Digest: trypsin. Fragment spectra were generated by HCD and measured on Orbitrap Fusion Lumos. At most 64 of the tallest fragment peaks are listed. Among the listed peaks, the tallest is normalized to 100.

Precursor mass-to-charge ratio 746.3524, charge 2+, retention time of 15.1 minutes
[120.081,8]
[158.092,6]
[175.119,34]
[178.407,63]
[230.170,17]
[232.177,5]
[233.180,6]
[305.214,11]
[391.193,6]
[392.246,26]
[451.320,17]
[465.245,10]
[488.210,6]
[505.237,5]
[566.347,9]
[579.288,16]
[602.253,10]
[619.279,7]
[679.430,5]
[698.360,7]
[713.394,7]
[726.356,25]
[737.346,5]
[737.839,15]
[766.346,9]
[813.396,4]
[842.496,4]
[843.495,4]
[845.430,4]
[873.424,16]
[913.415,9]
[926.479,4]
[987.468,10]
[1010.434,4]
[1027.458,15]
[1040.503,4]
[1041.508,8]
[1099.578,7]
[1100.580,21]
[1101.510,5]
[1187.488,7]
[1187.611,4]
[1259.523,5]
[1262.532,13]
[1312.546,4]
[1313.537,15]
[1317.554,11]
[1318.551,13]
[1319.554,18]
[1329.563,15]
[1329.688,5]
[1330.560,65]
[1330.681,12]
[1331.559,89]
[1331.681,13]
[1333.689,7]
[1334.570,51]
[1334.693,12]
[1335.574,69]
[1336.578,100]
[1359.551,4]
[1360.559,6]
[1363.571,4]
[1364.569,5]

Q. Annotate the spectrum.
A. y1 = 175.119 | b3 = 726.356 | b4 = 873.424 | b2 = 579.288 | precursor-NH3++ = 737.839 | y8 = 1027.458 | whole tag = 305.214 | b1 = 465.245 | b5 = 987.468 | y5-NH3 = 602.253 | y7 = 913.415 | y6 = 766.346 | imm(F) = 120.081 | y5 = 619.279 | a3 = 698.360 | y1-NH3 = 158.092 | y4-NH3 = 488.210 | y3 = 391.193 | y4 = 505.237 | b6 = 1101.510 | precursor-H2O++ = 737.346 | a4 = 845.430 | y8-NH3 = 1010.434

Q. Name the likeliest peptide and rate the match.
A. [+304.2071]-C[+57.0215]NFFNNSER - 0.99

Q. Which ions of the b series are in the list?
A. b1, b2, b3, b4, b5 and b6.

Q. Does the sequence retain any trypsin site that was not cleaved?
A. None.

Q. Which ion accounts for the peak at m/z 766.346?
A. The peak at m/z 766.346 is y6: the last 6 residues (FNNSER), charge 1+.